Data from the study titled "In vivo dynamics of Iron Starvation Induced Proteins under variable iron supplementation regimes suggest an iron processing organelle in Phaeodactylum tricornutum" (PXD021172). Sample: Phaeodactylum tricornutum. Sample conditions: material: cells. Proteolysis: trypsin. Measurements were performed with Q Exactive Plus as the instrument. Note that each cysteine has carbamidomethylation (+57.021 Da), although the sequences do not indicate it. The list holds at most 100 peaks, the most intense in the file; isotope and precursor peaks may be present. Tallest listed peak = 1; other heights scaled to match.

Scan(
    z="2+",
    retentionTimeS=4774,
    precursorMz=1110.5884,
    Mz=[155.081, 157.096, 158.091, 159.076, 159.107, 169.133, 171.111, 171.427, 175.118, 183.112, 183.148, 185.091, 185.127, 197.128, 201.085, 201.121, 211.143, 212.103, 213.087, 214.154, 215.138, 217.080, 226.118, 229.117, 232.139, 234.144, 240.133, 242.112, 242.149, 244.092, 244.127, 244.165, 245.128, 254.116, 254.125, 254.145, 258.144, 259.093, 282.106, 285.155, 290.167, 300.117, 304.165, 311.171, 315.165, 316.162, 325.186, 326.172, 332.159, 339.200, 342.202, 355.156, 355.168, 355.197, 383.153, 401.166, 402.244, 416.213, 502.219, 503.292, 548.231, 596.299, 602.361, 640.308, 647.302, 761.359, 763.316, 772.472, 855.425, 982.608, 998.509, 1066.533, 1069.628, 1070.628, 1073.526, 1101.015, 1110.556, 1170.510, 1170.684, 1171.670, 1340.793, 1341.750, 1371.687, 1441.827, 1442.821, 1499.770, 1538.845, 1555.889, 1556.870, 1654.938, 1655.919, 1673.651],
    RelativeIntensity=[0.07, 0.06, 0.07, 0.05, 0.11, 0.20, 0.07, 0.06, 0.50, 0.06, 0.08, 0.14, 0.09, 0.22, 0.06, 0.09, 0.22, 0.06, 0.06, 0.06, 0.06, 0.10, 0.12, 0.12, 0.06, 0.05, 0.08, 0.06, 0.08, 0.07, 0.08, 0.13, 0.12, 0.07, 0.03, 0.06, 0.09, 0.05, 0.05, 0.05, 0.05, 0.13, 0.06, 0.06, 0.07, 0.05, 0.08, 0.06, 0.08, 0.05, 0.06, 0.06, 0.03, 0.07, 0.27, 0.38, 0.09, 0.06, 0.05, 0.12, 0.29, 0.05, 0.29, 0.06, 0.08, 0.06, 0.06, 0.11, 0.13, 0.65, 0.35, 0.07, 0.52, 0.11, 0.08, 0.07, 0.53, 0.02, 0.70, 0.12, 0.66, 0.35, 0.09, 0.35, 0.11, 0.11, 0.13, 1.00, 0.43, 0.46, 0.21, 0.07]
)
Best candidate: DTTTFVNTGLTSPIGIVTGGLR, fairly confident, 90%
Formula: C97H162N26O33; Monoisotopic mass: 2219.1798 Da; Precursor error: -7.9 ppm; Matched intensity: 59%; Protein: Uncharacterized protein (PHATRDRAFT_49710, B7GBM7); Residues: 731-752; Observed mass: 2219.162 Da; Residues whose order the peaks leave open: D1-T2, T3-F5, G9-L10, P13-I14, G15-I16, G19-L21
Assignments: {"175.118": "y1+", "402.244": "y4+", "503.292": "y5+", "602.361": "y6+", "772.472": "y8+", "982.608": "y10+", "1069.628": "y11+", "1170.684": "y12+", "1340.793": "y14+", "1441.827": "y15+", "1555.889": "y16+", "1654.938": "y17+", "217.080": "b2+", "158.091": "y1-NH3+", "1538.845": "y16-NH3+", "300.117": "b3-H2O+", "401.166": "b4-H2O+", "548.231": "b5-H2O+", "647.302": "b6-H2O+", "761.359": "b7-H2O+", "157.096": "int SP-CO", "159.076": "int TG", "171.111": "int GL", "183.112": "int VT-H2O", "183.148": "int PI-CO", "185.091": "int SP", "197.128": "int LT-H2O", "201.121": "int VT", "211.143": "int PI", "215.138": "int LT", "240.133": "int VTG-H2O", "258.144": "int VTG", "315.165": "int VNT", "355.197": "int SPIG", "1070.628": "y11+ isotope", "1442.821": "y15+ isotope"}